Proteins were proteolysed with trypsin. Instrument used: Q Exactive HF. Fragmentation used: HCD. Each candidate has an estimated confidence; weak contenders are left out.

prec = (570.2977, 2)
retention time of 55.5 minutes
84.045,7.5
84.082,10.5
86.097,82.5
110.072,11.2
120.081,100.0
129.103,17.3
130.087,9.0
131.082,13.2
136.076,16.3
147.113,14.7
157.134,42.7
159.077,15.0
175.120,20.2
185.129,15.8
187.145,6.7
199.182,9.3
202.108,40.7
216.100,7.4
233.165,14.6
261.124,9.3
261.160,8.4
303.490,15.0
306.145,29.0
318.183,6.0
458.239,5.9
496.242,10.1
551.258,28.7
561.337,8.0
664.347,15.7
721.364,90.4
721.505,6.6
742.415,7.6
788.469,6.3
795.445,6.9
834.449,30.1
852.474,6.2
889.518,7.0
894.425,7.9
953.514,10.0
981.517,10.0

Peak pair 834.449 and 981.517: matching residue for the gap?
The observed gap, 147.068, agrees with the residue mass of phenylalanine (F), 147.068.

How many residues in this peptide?
It contains 11 residues.

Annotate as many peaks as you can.
Imm-L/I = 86.097; Imm-F = 120.081; a2 = 131.082; b2 = 159.077; y1 = 175.120; internal FL-CO = 233.165; internal FL = 261.160; b3 = 306.145; internal FLG = 318.183; b5-H2O = 458.239; y5 = 551.258; y6 = 664.347; y7 = 721.364; y8 = 834.449; y9 = 981.517

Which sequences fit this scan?
SAFLGLGFGDR
How sure: 99%

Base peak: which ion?
The peak at m/z 120.081 is Imm-F: the immonium ion of phenylalanine.

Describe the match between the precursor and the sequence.
The theoretical m/z is 570.2958, which gives an error of +3.3 ppm.

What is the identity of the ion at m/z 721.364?
Assignment for m/z 721.364: y7, i.e. the last 7 residues (GLGFGDR), charge 1+.

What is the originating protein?
NECAP-like protein CG9132 (CG9132, Q9VXB0), residues 99 to 109 (shared; other genes: 1).